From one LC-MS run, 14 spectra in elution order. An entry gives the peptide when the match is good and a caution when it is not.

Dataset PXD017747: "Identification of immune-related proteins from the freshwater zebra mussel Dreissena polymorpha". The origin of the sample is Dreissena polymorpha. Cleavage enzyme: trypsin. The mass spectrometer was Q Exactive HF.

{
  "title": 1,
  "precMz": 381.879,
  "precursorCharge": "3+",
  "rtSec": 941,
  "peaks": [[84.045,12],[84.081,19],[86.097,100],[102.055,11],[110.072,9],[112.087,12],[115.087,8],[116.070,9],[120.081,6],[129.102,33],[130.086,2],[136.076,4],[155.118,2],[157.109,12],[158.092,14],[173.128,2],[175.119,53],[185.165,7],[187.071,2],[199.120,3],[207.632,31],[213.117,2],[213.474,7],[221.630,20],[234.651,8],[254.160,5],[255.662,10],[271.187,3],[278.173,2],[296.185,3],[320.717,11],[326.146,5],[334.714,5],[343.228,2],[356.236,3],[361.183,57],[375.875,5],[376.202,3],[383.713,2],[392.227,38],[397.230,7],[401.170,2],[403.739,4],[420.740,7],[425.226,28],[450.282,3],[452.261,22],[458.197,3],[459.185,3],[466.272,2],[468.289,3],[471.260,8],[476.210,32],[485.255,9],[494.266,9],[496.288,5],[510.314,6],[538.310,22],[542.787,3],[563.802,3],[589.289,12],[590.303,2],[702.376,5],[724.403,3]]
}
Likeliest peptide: RRLELDE(cam)R, 0.50
Fragment annotation: 86.097: immonium L/I, 361.183: y2+, 175.119: y1+, 392.227: b6++, 476.210: y3+, 538.310: b4-NH3+, 158.092: y1-NH3+, 112.087: immonium R-NH3, 157.109: b2++, 589.289: y4+, 84.045: immonium E-H2O, 102.055: immonium E, 494.266: y7++, 485.255: b7++, 375.875: precursor-H2O+++, 334.714: b5++, 459.185: y3-NH3+, 296.185: b2-NH3+, 376.202: precursor-NH3+++, 458.197: y3-H2O+, 278.173: b4++, 383.713: b6-NH3++

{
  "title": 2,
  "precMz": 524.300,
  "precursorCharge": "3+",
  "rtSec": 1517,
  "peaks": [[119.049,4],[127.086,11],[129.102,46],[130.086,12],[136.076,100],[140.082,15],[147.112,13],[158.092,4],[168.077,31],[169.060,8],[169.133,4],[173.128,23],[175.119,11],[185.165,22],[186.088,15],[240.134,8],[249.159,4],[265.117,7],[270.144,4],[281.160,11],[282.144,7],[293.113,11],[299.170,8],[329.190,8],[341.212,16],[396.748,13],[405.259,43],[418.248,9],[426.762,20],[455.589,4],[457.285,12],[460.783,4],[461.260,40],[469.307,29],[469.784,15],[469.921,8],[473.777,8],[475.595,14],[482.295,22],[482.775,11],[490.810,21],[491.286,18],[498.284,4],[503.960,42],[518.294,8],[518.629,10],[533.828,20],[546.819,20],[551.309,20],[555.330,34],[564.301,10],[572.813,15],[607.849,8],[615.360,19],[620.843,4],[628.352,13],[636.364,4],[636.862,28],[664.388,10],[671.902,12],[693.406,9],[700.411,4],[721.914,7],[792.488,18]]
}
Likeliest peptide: QGLYEK(carb)PVRPGRK, 0.90
Calculated monoisotopic mass: 1569.8740 Da; Matched intensity: 52%
Fragment annotation: 136.076: immonium Y, 129.102: y1-H2O+, 405.259: y7++, 555.330: y9++, 168.077: b2-H2O+, 636.862: y10++, 482.295: y8-NH3++, 490.810: y8++, 546.819: y9-NH3++, 792.488: y7-NH3+, 186.088: b2+, 396.748: y7-NH3++, 147.112: y1+, 628.352: y10-NH3++, 457.285: y4+, 130.086: y1-NH3+, 293.113: int YE, 281.160: b3-H2O+, 518.629: precursor-NH3+++, 693.406: y11++, 169.060: b2-NH3+, 299.170: b3+, 518.294: precursor-H2O+++, 282.144: b3-NH3+, 265.117: int YE-CO, 721.914: y12++, 158.092: a2+

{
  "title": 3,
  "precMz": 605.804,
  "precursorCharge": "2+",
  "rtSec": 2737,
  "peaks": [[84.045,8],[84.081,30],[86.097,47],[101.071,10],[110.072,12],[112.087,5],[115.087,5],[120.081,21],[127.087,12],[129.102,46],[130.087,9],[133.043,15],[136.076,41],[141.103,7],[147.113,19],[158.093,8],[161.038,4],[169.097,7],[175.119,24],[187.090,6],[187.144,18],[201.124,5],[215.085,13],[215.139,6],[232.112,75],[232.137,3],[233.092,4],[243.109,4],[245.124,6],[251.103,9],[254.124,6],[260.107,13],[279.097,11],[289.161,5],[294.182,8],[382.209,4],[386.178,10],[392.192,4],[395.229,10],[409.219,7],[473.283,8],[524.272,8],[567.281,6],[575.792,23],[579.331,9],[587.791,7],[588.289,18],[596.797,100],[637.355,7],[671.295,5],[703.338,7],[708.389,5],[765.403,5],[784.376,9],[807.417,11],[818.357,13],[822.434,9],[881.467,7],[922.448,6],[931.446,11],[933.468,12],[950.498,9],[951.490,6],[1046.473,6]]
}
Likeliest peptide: C(cam)VQNAIETFK as its M+1 isotope, 0.99
Calculated monoisotopic mass: 1208.5860 Da; Matched intensity: 42%
Fragment annotation: 232.112: a2+, 86.097: immonium L/I, 129.102: y1-H2O+, 84.081: immonium K-NH3, 120.081: immonium F, 147.113: y1+, 133.043: a1+, 260.107: b2+, 933.468: y8-NH3+, 395.229: y3+, 101.071: immonium Q, 130.087: y1-NH3+, 950.498: y8+, 822.434: y7+, 84.045: immonium E-H2O, 294.182: y2+, 524.272: y4+, 637.355: y5+, 708.389: y6+, 243.109: int QN

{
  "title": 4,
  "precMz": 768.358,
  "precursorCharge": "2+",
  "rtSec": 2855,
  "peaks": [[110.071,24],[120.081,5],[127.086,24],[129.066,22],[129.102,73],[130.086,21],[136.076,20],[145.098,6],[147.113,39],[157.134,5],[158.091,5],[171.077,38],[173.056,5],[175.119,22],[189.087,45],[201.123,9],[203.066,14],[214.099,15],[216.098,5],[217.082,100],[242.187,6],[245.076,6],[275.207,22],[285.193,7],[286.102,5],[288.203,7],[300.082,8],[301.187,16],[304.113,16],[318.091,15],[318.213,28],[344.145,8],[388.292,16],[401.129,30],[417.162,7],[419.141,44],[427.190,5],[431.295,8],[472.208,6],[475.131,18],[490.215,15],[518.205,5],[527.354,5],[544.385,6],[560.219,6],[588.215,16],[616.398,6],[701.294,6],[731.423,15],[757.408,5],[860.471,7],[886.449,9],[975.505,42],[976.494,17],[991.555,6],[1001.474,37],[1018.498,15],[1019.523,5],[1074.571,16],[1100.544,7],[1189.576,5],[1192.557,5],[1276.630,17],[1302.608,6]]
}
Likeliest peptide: no peptide assigned

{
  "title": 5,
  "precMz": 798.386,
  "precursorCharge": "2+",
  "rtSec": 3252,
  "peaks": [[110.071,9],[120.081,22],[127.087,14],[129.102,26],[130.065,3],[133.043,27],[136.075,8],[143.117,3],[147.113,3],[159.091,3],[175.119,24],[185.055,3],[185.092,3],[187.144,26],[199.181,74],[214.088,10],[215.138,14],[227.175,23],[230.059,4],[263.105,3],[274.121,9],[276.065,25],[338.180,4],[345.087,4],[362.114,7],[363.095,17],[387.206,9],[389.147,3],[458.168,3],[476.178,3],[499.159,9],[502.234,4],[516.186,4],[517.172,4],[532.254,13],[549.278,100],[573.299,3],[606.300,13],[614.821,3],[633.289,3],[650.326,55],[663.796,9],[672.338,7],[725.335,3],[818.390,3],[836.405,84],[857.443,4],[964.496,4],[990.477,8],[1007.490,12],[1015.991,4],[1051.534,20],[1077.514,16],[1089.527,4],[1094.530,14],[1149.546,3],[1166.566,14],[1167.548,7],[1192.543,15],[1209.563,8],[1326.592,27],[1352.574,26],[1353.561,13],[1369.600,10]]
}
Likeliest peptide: IIC(cam)DSK(carb)WTPNYR, 0.90
Calculated monoisotopic mass: 1594.7562 Da; Matched intensity: 65%
Fragment annotation: 549.278: y4+, 836.405: y6+, 199.181: a2+, 650.326: y5+, 133.043: immonium C(cam), 1352.574: y10-NH3+, 276.065: int C(cam)D, 175.119: y1+, 227.175: b2+, 363.095: int C(cam)DS, 1077.514: y8-NH3+, 1192.543: y9-NH3+, 1094.530: y8+, 532.254: y4-NH3+, 1369.600: y10+, 387.206: b3+, 274.121: int IC(cam), 136.075: immonium Y, 1209.563: y9+, 990.477: y7-NH3+, 338.180: y2+, 502.234: b4+, 345.087: int C(cam)DS-H2O, 476.178: int IC(cam)DS, 389.147: int IC(cam)D, 818.390: y6-H2O+, 159.091: immonium W

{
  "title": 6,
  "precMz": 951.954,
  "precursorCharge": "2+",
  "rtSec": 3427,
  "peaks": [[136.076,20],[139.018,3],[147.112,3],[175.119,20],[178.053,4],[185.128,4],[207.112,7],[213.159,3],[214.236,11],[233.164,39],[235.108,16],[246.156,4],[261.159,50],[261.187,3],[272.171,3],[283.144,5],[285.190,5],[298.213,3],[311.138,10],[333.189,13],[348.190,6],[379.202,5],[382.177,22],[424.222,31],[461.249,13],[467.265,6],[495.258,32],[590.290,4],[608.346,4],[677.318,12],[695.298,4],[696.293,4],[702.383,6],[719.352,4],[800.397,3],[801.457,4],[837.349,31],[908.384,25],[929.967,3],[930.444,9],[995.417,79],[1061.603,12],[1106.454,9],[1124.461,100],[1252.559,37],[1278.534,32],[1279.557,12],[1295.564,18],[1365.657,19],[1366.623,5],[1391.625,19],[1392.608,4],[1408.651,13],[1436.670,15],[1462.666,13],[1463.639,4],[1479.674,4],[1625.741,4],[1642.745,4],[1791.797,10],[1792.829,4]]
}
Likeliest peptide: IFYALK(carb)ESAC(cam)SEQSAR, 0.90
Calculated monoisotopic mass: 1901.8942 Da; Matched intensity: 77%
Fragment annotation: 1124.461: y10+, 995.417: y9+, 261.159: b2+, 233.164: a2+, 1278.534: y11-NH3+, 495.258: b4+, 424.222: b3+, 837.349: y7+, 908.384: y8+, 382.177: int FYA, 136.076: immonium Y, 175.119: y1+, 1391.625: y12-NH3+, 1295.564: y11+, 235.108: int YA, 461.249: y4+, 333.189: y3+, 1462.666: y13-NH3+, 1408.651: y12+, 677.318: y6+, 311.138: int FY, 1106.454: y10-H2O+, 207.112: int YA-CO, 467.265: a4+, 348.190: int YAL, 283.144: int FY-CO, 285.190: int LK(carb), 1479.674: y13+, 590.290: y5+, 185.128: int AL, 608.346: b5+, 1642.745: y14+, 246.156: y2+

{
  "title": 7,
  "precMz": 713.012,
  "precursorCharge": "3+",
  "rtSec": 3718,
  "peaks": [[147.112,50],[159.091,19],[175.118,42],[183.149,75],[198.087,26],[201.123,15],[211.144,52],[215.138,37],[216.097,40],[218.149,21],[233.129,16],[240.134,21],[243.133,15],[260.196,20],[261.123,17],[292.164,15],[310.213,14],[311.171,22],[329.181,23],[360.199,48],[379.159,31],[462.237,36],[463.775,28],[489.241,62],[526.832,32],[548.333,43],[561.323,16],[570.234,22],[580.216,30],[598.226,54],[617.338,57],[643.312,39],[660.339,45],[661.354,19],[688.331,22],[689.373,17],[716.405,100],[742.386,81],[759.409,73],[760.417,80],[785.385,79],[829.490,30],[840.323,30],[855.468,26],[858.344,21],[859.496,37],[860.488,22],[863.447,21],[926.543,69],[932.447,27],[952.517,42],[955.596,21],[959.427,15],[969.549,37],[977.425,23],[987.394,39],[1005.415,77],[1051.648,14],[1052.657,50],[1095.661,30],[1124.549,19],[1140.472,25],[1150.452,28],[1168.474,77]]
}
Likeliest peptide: EAMEHPYFYPIVK(carb)EQGR, 0.90
Calculated monoisotopic mass: 2136.0099 Da; Matched intensity: 39%
Fragment annotation: 742.386: y6-NH3+, 1005.415: b8+, 1168.474: b9+, 759.409: y6+, 489.241: y4+, 598.226: b5+, 360.199: y3+, 660.339: y5+, 175.118: y1+, 952.517: y8-NH3+, 987.394: b8-H2O+, 643.312: y5-NH3+, 969.549: y8+, 580.216: b5-H2O+, 840.323: b7-H2O+, 1150.452: b9-H2O+, 855.468: y7-NH3+, 1140.472: a9+, 570.234: a5+, 858.344: b7+, 310.213: int PIV

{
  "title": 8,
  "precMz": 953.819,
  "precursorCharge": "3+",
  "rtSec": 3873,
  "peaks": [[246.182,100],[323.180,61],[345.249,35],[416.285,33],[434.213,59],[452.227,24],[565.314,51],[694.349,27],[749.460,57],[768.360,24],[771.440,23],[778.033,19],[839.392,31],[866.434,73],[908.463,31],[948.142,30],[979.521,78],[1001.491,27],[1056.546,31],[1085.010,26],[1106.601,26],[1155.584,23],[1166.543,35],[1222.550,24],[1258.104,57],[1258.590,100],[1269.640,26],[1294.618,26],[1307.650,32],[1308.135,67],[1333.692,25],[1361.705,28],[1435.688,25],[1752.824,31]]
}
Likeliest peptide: HGKEIETAIKSETSGYLEDGYLAVVK with a sodium ion in place of a proton (+21.982 Da) (unlocalised), 0.90
Fragment annotation: 246.182: y2+, 979.521: b9+, 866.434: b8+, 323.180: b3+, 434.213: b4-H2O+, 749.460: y7+, 1258.104: b23++, 565.314: b5+, 345.249: y3+, 416.285: y4+, 1307.650: b24++, 1752.824: y16+, 948.142: precursor-NH3+++, 1361.705: y25++, 694.349: b6+, 1435.688: y13+, 452.227: b4+

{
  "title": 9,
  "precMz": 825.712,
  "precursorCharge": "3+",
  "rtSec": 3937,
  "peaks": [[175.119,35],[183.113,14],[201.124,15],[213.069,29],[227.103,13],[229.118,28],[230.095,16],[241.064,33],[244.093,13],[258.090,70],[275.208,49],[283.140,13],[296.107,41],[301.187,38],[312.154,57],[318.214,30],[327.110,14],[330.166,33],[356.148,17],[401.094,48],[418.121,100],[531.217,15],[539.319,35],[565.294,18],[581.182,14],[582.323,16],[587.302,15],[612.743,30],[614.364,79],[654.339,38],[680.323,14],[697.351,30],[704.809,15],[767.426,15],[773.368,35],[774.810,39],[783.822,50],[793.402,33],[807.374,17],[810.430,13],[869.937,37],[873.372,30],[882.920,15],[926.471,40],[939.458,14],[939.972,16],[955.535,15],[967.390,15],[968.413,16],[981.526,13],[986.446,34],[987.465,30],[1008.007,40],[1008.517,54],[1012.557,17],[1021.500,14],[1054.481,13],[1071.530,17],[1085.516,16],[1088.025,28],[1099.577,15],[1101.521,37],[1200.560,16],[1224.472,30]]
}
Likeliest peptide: C(cam)PC(cam)YLGSRDDVQDVIDTYK(carb)K, 0.20; or C(cam)PC(cam)YLGSRDDVQDVIDTYKK(carb), 0.15
The site of the modification is ambiguous.
Fragment annotation, taking the likeliest candidate: 418.121: b3+, 258.090: b2+, 312.154: int IDT-H2O, 783.822: b13++, 774.810: b13-H2O++, 301.187: y2-NH3+, 793.402: y6-NH3+, 330.166: int IDT, 318.214: y2+, 612.743: b10++, 1224.472: b10+, 697.351: y5+, 565.294: y4-NH3+, 582.323: y4+, 230.095: a2+, 882.920: y15-NH3++, 581.182: b4+, 939.458: y16-NH3++, 680.323: y5-NH3+, 810.430: y6+

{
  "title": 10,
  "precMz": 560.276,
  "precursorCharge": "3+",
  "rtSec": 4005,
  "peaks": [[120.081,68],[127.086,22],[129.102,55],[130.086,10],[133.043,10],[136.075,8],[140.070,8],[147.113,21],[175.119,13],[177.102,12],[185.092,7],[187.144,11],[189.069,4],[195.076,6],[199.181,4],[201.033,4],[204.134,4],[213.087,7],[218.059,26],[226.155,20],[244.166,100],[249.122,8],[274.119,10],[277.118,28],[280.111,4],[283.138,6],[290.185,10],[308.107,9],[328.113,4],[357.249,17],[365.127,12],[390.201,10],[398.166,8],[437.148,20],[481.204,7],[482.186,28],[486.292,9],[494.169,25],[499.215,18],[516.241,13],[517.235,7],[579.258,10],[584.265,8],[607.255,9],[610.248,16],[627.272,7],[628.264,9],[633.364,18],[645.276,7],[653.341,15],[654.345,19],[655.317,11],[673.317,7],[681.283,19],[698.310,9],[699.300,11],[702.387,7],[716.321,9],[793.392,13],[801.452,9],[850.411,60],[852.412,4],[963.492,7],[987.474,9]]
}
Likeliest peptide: ETDK(carb)QALGC(cam)FELPK, 0.90
Calculated monoisotopic mass: 1677.8032 Da; Matched intensity: 65%
Fragment annotation: 244.166: y2+, 120.081: immonium F, 850.411: y7+, 129.102: y1-H2O+, 277.118: int FE, 218.059: int GC(cam), 494.169: int GC(cam)FE, 147.113: y1+, 437.148: int C(cam)FE, 226.155: y2-H2O+, 633.364: y5+, 499.215: b4-H2O+, 357.249: y3+, 793.392: y6+, 516.241: int TDK(carb)Q, 365.127: int GC(cam)F, 699.300: b6-NH3+, 390.201: int FEL, 130.086: y1-NH3+, 133.043: immonium C(cam), 486.292: y4+, 716.321: b6+, 698.310: b6-H2O+, 308.107: int C(cam)F, 249.122: int FE-CO, 963.492: y8+, 627.272: b5-H2O+, 213.087: b2-H2O+, 328.113: b3-H2O+, 280.111: int C(cam)F-CO

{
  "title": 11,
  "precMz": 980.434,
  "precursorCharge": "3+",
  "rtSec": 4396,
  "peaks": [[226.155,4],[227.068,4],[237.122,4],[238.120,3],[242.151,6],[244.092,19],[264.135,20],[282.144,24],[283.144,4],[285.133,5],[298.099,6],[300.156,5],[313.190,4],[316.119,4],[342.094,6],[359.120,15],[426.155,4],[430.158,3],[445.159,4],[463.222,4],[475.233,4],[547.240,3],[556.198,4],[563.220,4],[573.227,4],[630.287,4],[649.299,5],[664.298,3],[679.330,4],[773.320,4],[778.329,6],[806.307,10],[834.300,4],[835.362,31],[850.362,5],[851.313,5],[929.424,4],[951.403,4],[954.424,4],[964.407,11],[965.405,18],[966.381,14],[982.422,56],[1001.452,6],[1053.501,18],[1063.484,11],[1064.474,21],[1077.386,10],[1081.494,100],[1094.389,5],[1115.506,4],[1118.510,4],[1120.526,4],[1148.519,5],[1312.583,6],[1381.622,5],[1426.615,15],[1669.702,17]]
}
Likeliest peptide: KYNNEEGFVPTTYIQ(deam)C(cam)HFYDQDAV, 0.65; or KYNNEEGFVPTTYIQC(cam)HFYDQDAV as its M+1 isotope, 0.20
The 1 Da shift has two readings: isotope or deamidation.
Fragment annotation, taking the likeliest candidate: 1081.494: b9+, 982.422: b8+, 835.362: b7+, 282.144: int PTT-H2O, 1064.474: b9-NH3+, 244.092: int NE, 965.405: b8-NH3+, 1053.501: a9+, 359.120: int DQD, 964.407: b8-H2O+, 1063.484: b9-H2O+, 778.329: b6+, 298.099: int C(cam)H, 285.133: int HF, 649.299: b5+, 300.156: int PTT, 1115.506: b18++, 463.222: int PTTY, 430.158: int NEEG, 547.240: y5+

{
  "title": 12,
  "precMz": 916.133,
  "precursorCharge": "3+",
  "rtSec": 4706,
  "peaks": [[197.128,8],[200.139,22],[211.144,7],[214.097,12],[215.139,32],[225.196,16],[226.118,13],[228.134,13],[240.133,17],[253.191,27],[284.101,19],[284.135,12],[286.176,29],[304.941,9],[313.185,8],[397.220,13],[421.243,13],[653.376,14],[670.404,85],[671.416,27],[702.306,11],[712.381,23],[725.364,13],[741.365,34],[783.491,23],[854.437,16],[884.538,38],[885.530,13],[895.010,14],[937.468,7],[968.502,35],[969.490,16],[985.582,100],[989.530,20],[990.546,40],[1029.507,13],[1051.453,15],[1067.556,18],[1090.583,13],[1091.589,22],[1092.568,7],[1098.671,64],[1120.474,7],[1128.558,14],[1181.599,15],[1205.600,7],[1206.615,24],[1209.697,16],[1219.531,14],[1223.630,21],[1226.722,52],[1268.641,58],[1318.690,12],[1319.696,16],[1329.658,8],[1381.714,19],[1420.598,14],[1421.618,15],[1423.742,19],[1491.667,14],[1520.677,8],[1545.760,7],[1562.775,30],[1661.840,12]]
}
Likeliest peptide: WNGYC(cam)VRDPASN(deam)VQITTIPWIVR, 0.80
Fragment annotation: 985.582: y8+, 670.404: y5+, 1098.671: y9+, 1226.722: y10+, 884.538: y7+, 783.491: y6+, 1223.630: y21++, 284.101: b2-NH3+, 1209.697: y10-NH3+, 1051.453: b8+, 1421.618: b12+, 653.376: y5-NH3+, 1219.531: b10+, 702.306: b12-H2O++, 1520.677: b13+

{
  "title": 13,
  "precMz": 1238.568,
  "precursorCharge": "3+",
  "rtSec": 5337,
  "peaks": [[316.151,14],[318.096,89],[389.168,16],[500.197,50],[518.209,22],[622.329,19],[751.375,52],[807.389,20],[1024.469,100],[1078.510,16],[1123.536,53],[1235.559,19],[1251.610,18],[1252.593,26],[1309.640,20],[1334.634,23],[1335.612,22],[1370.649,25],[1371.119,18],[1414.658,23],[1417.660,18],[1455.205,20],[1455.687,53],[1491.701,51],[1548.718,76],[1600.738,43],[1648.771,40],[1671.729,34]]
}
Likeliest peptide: SDDVTVDAGLAAKEADELFAAGEYQVGTDESVFNR with an aluminium ion in place of three protons (+23.958 Da) (unlocalised), 0.40
Fragment annotation: 1024.469: y9+, 318.096: b3+, 1123.536: y10+, 751.375: y6+, 1491.701: y28++, 500.197: b5-H2O+, 1600.738: y14+, 1671.729: y15+, 1414.658: y12+, 518.209: b5+, 1335.612: y24++, 622.329: y5+, 1251.610: y11+, 1371.119: y25++, 316.151: int DVT

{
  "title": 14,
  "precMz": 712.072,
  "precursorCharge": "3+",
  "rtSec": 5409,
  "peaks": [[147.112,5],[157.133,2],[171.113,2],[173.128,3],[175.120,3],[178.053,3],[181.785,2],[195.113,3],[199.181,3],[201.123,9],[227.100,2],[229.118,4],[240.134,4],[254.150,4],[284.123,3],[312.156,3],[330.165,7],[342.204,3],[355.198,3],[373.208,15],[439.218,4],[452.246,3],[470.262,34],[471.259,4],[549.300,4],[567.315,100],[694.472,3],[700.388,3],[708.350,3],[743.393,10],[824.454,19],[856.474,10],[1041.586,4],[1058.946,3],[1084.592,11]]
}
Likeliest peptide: LSEIK(carb)EILDIIGTVPPPEK, 0.85
Calculated monoisotopic mass: 2133.1933 Da; Matched intensity: 84%
Fragment annotation: 567.315: y5+, 470.262: y4+, 824.454: y8+, 373.208: y3+, 1084.592: b9+, 856.474: b7+, 743.393: b6+, 201.123: b2+, 330.165: b3+, 147.112: y1+, 229.118: int LD, 549.300: y5-H2O+, 452.246: y4-H2O+, 195.113: int PP, 342.204: int ILD, 173.128: a2+, 355.198: y3-H2O+, 312.156: b3-H2O+, 227.100: int PE, 171.113: int IG